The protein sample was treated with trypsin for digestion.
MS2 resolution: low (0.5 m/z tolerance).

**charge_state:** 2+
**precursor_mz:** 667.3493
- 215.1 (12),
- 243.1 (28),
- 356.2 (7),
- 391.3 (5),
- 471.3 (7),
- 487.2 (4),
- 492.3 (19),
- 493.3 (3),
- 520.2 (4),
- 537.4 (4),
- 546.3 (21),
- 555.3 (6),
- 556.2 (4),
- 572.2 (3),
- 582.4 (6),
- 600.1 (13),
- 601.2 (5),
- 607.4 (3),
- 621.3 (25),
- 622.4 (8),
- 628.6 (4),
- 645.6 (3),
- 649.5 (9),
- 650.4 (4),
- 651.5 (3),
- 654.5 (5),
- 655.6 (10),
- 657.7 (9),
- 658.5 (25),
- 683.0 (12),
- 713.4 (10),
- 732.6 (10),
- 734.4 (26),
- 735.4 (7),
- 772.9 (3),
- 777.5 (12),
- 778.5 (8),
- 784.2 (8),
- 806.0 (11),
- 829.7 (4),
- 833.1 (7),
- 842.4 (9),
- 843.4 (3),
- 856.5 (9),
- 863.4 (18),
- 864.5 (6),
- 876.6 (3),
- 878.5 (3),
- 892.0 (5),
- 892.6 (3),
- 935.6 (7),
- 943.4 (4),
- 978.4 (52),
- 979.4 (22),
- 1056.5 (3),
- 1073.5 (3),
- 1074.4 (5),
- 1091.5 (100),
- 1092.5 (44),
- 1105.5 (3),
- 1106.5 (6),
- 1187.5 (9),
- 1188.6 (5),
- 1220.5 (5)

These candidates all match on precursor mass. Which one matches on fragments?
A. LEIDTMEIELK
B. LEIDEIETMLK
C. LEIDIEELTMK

B, that is, LEIDEIETMLK.

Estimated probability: 99%
Peak assignments: 391.3 -> y3+; 492.3 -> y4+; 621.3 -> y5+; 734.4 -> y6+; 863.4 -> y7+; 978.4 -> y8+; 1091.5 -> y9+; 546.3 -> y9++; 1220.5 -> y10+; 243.1 -> b2+; 356.2 -> b3+; 471.3 -> b4+; 600.1 -> b5+; 713.4 -> b6+; 842.4 -> b7+; 943.4 -> b8+; 1074.4 -> b9+; 1187.5 -> b10+; 1073.5 -> y9-H2O+; 582.4 -> b5-H2O+; 1056.5 -> b9-H2O+; 215.1 -> a2+; 572.2 -> a5+; 658.5 -> parent-H2O++; 493.3 -> y4+ isotope; 601.2 -> b5+ isotope; 622.4 -> y5+ isotope; 735.4 -> y6+ isotope; 843.4 -> b7+ isotope; 864.5 -> y7+ isotope; 979.4 -> y8+ isotope; 1092.5 -> y9+ isotope; 1188.6 -> b10+ isotope